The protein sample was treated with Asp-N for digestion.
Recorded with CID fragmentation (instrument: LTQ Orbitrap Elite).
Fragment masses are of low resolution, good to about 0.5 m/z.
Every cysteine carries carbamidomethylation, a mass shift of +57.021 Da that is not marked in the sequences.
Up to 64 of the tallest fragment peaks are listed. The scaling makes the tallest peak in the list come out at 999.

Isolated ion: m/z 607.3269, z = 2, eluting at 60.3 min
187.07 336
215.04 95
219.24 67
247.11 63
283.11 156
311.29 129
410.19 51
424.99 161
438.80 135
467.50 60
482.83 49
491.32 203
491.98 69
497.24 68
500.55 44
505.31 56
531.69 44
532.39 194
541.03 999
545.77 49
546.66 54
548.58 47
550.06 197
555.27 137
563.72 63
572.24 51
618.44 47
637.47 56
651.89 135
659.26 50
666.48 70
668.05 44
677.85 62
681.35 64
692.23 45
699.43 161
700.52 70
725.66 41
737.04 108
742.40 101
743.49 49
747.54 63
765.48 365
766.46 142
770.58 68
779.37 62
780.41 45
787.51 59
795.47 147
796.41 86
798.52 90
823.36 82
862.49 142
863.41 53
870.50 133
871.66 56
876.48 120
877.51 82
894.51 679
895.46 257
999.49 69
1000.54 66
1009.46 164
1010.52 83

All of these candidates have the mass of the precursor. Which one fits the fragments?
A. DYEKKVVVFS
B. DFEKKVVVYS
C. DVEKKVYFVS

C. Series b and y, matched ions: 3 for A, 4 for B and 11 for C.

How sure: 99%
Fragment matches: 187.07 [a2]; 215.04 [b2]; 491.32 [y8-18^2]; 497.24 [y4-18]; 541.03 [y9-18^2]; 550.06 [y9^2]; 681.35 [b6-18]; 699.43 [b6]; 700.52 [b6 isotope]; 742.40 [y6]; 743.49 [y6 isotope]; 862.49 [b7]; 863.41 [b7 isotope]; 870.50 [y7]; 871.66 [y7 isotope]; 999.49 [y8]; 1009.46 [b8]; 1010.52 [b8 isotope]